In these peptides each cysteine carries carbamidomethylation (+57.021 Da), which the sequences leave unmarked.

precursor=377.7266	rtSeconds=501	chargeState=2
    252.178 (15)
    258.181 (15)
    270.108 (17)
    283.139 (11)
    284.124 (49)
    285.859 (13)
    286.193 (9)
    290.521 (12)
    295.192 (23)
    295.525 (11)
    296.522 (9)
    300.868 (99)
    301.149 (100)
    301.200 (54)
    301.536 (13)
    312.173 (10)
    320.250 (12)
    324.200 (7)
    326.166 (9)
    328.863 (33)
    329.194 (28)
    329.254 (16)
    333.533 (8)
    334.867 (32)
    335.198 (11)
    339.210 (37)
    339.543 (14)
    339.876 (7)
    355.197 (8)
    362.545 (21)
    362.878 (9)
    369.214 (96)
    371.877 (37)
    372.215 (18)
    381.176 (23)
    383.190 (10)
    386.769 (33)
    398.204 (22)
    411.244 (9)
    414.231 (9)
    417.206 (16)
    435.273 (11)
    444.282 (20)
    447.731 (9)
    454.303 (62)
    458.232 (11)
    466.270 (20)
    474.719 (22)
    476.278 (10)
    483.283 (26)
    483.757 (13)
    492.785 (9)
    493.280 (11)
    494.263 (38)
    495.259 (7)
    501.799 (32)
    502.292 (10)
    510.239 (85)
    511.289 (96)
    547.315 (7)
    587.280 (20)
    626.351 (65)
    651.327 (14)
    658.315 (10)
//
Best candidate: KGDPIPK
Estimated confidence: 70%
Precursor neutral mass: 753.439 Da
What each peak is: [(454.303, "y4+"), (626.351, "y6+"), (301.149, "b3+"), (398.204, "b4+"), (511.289, "b5+"), (283.139, "b3-H2O+"), (284.124, "b3-NH3+"), (381.176, "b4-NH3+"), (493.280, "b5-H2O+"), (494.263, "b5-NH3+"), (369.214, "precursor-NH3++"), (270.108, "int. GDP"), (383.190, "int. GDPI")]

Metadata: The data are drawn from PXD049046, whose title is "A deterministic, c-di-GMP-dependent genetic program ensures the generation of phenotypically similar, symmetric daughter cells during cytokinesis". The biological source of the sample is Myxococcus xanthus. The sample: material: cells; treatment: biotin 100 µM and cephalexin 35 µg/ml; time: 4 h; medium: 1% CTT liquid medium; extract: streptavidin enrichment of biotinylated proteins, on-bead tryptic digest. Proteins were proteolysed with trypsin. The instrument was Orbitrap Exploris 480, and the fragmentation method was HCD.